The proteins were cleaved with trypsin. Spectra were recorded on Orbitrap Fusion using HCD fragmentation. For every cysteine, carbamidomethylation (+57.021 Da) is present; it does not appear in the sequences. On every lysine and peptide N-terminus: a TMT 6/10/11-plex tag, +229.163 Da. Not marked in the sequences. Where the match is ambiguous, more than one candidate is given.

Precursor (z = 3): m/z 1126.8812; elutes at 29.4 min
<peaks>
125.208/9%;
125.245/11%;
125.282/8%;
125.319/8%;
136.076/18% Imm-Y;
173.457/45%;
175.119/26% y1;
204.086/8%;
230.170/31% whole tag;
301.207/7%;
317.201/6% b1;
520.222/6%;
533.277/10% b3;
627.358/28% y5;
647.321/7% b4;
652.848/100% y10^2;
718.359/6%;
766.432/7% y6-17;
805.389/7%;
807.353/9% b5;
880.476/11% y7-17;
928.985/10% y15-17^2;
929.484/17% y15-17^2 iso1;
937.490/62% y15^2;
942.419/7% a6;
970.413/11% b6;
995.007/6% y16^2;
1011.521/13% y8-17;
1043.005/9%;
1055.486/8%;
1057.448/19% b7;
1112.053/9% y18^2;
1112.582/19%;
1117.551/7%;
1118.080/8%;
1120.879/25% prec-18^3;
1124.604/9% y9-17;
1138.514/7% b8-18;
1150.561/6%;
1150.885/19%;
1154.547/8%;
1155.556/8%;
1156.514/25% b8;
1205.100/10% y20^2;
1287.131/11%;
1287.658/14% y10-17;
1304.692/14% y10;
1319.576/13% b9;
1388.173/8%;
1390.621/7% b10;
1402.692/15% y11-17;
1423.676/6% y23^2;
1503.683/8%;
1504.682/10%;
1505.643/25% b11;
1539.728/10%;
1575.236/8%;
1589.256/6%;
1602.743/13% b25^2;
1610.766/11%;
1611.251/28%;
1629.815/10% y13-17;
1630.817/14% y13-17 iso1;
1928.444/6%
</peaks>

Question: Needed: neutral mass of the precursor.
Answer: 3377.622 Da, i.e. (m/z − 1.00728) × 3.

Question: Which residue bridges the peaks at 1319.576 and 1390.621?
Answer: The distance between the peaks is 71.045, which fits the residue mass of alanine (A), 71.037.

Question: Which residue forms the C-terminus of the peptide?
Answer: Arginine, i.e. R.

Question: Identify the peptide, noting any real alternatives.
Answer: SSENCYSVYADQVNIDYLMNRPQNLR - 90%

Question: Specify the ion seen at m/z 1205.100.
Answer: m/z 1205.100 is due to y20^2, that is, the last 20 residues (SVYADQVNIDYLMNRPQNLR), charge 2+.